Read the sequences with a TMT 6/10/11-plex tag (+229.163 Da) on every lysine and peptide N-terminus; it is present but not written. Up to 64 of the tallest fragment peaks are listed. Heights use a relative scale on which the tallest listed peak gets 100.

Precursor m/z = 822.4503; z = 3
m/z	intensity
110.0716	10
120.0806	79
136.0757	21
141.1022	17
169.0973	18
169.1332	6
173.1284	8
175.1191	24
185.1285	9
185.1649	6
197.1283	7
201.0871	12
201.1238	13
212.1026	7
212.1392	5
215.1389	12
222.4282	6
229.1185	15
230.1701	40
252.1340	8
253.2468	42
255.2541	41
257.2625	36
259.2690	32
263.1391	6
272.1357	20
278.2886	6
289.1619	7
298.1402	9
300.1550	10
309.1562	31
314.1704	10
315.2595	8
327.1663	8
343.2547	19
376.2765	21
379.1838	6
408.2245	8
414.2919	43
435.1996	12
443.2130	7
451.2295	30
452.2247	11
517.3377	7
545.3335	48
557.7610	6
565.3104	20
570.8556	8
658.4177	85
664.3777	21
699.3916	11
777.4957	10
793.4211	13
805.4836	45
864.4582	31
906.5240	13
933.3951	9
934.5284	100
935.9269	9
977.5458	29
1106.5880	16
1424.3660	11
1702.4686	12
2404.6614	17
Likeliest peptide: LAMLFEPAGTVEIAEVIYNR
Conf.: confident, 99%
Modified residues: only the fixed ones
Chemical formula: C110[13C]4H182N25[15N]O32S
Theoretical neutral mass: 2464.3239 Da
Precursor mass error: +2.1 ppm
Intensity explained: 67%
Stretches of unproven order: P7-V11
Matched peaks: 120.08: immonium F; 136.08: immonium Y; 141.10: PA-CO internal; 169.10: PA internal; 173.13: TV-CO internal; 175.12: y1; 185.13: IA internal; 201.09: AE internal; 201.12: TV internal; 229.12: VE internal; 230.17: whole tag; 272.14: y2-NH3; 289.16: y2; 298.14: EPA internal; 300.16: AEV internal; 314.17: EIA internal; 315.26: a1; 327.17: PAGT internal; 343.25: b1; 414.29: b2; 435.20: y3-NH3; 443.21: EIAE internal; 452.22: y3; 517.34: a3; 545.33: b3; 565.31: y4; 658.42: b4; 664.38: y5; 777.50: a5; 793.42: y6; 805.48: b5; 864.46: y7; 934.53: b6; 977.55: y8; 1106.59: y9

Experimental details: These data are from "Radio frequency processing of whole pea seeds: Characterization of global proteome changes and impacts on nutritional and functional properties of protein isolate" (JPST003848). Sample source (organism): Lathyrus oleraceus subsp. oleraceus. Experimental condition: material: seed protein isolate. Cleaved with trypsin. Measurements were performed with Q Exactive as the instrument.